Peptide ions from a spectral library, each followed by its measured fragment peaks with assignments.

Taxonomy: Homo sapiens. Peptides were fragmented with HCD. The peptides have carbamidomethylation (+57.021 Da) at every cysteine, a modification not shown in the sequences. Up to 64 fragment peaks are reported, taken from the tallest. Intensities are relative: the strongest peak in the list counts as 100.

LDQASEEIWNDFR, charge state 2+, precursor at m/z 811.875
(166.061,7)
(172.108,6) = int. QA-CO
(175.119,18) = y1
(183.113,3)
(197.128,5)
(200.103,8) = int. QA
(201.123,11) = a2
(215.139,19) = int. EI-CO
(217.082,5) = int. SE
(229.118,21) = b2
(243.134,10) = int. EI
(244.093,19) = int. DQ
(246.145,6)
(265.129,3)
(270.108,5)
(315.130,12) = int. DQA
(322.187,67) = y2
(339.165,4) = b3-H2O
(343.124,9)
(346.124,6) = int. SEE
(357.176,44) = b3
(383.191,6)
(400.219,5) = a4
(428.214,14) = b4
(437.215,11) = y3
(528.194,6)
(551.258,33) = y4
(626.280,5) = b6-H2O
(680.316,4)
(688.815,11) = y11-H2O²⁺
(695.335,4)
(720.305,5) = y5-NH3
(737.336,77) = y5
(755.321,6)
(773.331,5) = b7
(794.392,3)
(805.726,5)
(850.420,44) = y6
(872.393,5)
(872.893,6)
(937.921,6)
(962.457,5)
(979.463,46) = y7
(988.434,8)
(988.939,13)
(1018.510,4)
(1019.013,7)
(1038.963,6)
(1039.467,14)
(1084.538,9)
(1085.022,9)
(1090.494,5) = y8-H2O
(1095.509,5)
(1096.018,10)
(1108.505,42) = y8
(1138.636,5)
(1177.531,6) = y9-H2O
(1195.538,100) = y9
(1248.562,4) = y10-H2O
(1249.571,5) = y10-H2O iso1
(1266.573,49) = y10
(1377.600,7) = y11-NH3
(1394.631,6) = y11
(1509.656,5) = y12
Posterior probability: 0.99

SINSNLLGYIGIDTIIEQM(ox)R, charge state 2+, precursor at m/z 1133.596
(173.129,8) = a2
(201.124,9) = b2
(202.083,10) = int. NS
(296.198,11)
(315.168,15) = b3
(316.126,10) = int. NSN
(372.179,16)
(429.210,21) = int. INSN
(450.213,15) = y3
(481.204,7)
(486.295,11)
(497.273,7)
(498.231,22) = b5-H2O
(499.218,13) = b5-NH3
(515.259,7) = y4-CH4SO
(516.240,10) = b5
(542.293,8)
(579.258,27) = y4
(584.306,8)
(594.291,13)
(611.316,34) = b6-H2O
(612.307,23) = b6-NH3
(628.346,8) = y5-CH4SO
(629.328,35) = b6
(692.342,22) = y5
(697.395,9)
(707.384,8)
(708.369,7)
(724.401,13) = b7-H2O
(725.389,14) = b7-NH3
(742.416,9) = b7
(745.365,6)
(747.369,6)
(782.406,12) = b8-NH3
(799.430,6) = b8
(805.429,6) = y6
(842.480,12) = y7-CH4SO
(906.477,20) = y7
(944.483,12) = b9-H2O
(945.474,16) = b9-NH3
(957.504,12) = y8-CH4SO
(962.499,12) = b9
(1021.503,31) = y8
(1058.565,10) = b10-NH3
(1127.612,49) = y10-CH4SO
(1191.608,100) = y10
(1240.692,25) = y11-CH4SO
(1304.692,50) = y11
(1355.090,6)
(1355.736,7)
(1368.244,12)
(1368.716,8)
(1403.746,8)
(1404.767,7)
(1431.794,7)
(1442.781,8)
(1460.787,38) = y13-CH4SO
(1467.757,19) = y12
(1524.780,82) = y13
(1573.863,22) = y14-CH4SO
(1637.868,33) = y14
(1639.849,14)
(1750.922,6)
(1751.906,7)
Posterior probability: 0.99

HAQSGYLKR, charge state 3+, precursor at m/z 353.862
(84.045,14) = immonium Q-NH3
(84.081,42) = immonium K-NH3
(86.097,100) = immonium L/I
(87.056,6)
(88.040,18)
(89.071,6)
(101.071,7) = immonium Q
(102.055,7)
(110.072,65) = immonium H
(112.087,9) = immonium R-NH3
(120.081,6)
(129.103,33)
(131.082,5)
(133.043,8)
(136.076,70) = immonium Y
(147.113,8)
(156.077,5)
(159.076,6)
(167.045,6)
(173.129,11)
(175.119,48) = y1
(181.108,7) = a2
(198.603,8)
(200.103,8) = int. AQ
(203.595,6) = b4-H2O²⁺
(208.653,11) = y3²⁺
(209.103,16) = b2
(232.140,22)
(286.151,14)
(290.183,7) = y4²⁺
(299.673,7)
(303.177,68)
(303.214,30) = y2
(313.648,7)
(319.146,6)
(335.657,9)
(337.162,7) = b3
(344.169,42)
(347.856,7) = p-H2O³⁺
(348.190,8) = p-NH3³⁺
(359.241,9)
(362.211,5) = y6²⁺
(372.188,12)
(416.257,8)
(416.305,33)
(417.234,5) = y7-H2O²⁺
(417.728,10) = y7-NH3²⁺
(424.195,6) = b4
(443.229,10) = b8²⁺
(461.760,14) = y8²⁺
(463.210,6)
(474.210,11)
(481.216,24) = b5
(488.285,8)
(503.295,15)
(545.305,11)
(549.287,9)
(558.252,11)
(579.362,13) = y4
(627.271,10)
(636.384,7) = y5
(644.279,11) = b6
(645.283,13)
(723.415,13) = y6
Posterior probability: 0.99

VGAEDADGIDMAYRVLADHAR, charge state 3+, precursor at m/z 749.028
(157.097,39) = b2
(173.093,5) = int. AE-CO
(175.119,11) = y1
(200.103,5)
(201.087,12) = int. AE
(226.155,6)
(228.134,35) = b3
(244.165,100)
(256.129,26)
(258.109,11) = int. GAE
(271.141,27)
(318.092,5)
(327.131,6)
(327.166,21)
(342.177,7)
(343.233,21)
(357.177,6) = b4
(383.215,53) = y3
(437.212,6) = int. LADH
(455.224,18)
(470.239,5)
(509.260,5)
(554.294,33)
(569.299,16)
(573.781,7)
(593.298,12)
(602.291,5)
(651.839,38) = y11²⁺
(667.377,11)
(709.350,27) = y12²⁺
(739.394,14)
(765.890,6) = y13²⁺
(794.406,72) = y14²⁺
(814.467,19)
(825.367,6)
(835.403,5)
(843.409,6) = y15-NH3²⁺
(851.919,59) = y15²⁺
(853.449,20)
(880.444,12)
(885.462,7)
(887.441,55) = y16²⁺
(927.551,39)
(935.954,5) = y17-H2O²⁺
(936.446,20) = y17-NH3²⁺
(944.951,72) = y17²⁺
(1000.474,6)
(1000.976,14)
(1007.511,6)
(1009.482,16) = y18²⁺
(1009.970,39)
(1026.614,32)
(1044.992,15) = y19²⁺
(1064.490,11) = y20-H2O²⁺
(1065.006,12)
(1073.506,51) = y20²⁺
(1099.609,5)
(1154.667,15)
(1205.603,6)
(1207.609,5)
(1225.727,7)
(1226.720,14)
(1251.507,18)
(1252.532,7)
Posterior probability: 0.99

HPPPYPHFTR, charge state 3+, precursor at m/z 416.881
(87.056,3)
(98.060,8)
(102.055,12)
(106.032,7)
(110.072,100) = immonium H
(120.081,24) = immonium F
(126.055,12)
(129.102,38)
(130.087,7)
(136.075,25) = immonium Y
(138.066,3)
(143.118,16)
(147.112,15)
(155.081,11)
(159.077,9)
(159.091,6)
(167.118,3) = int. PP-CO
(171.113,6)
(171.149,17)
(173.092,24)
(175.118,9) = y1
(187.071,6)
(187.144,4)
(195.113,6) = int. PP
(199.144,3)
(201.087,11)
(201.122,2)
(212.139,3)
(215.138,3)
(217.081,2)
(233.129,9) = int. PY-CO
(233.165,3)
(235.119,29) = b2
(259.091,2)
(260.196,8)
(261.122,3) = int. PY
(280.650,8) = y4²⁺
(314.162,3) = b3-H2O
(316.186,3)
(329.176,14) = y5²⁺
(332.172,6) = b3
(338.843,8) = y8³⁺
(358.175,6) = int. PPY
(371.194,12) = y9³⁺
(372.175,6)
(373.279,6)
(423.236,17) = y3
(455.226,3) = int. PPPY
(459.234,11) = y7²⁺
(507.761,43) = y8²⁺
(556.287,6) = y9²⁺
(560.295,14) = y4
(592.288,6) = b5
(613.351,3)
(621.345,3)
(631.369,18)
(632.360,6)
(647.330,2)
(657.346,25) = y5
(760.404,9)
(774.391,3)
(820.399,6)
(917.460,19) = y7
(1014.520,8) = y8
Posterior probability: 0.99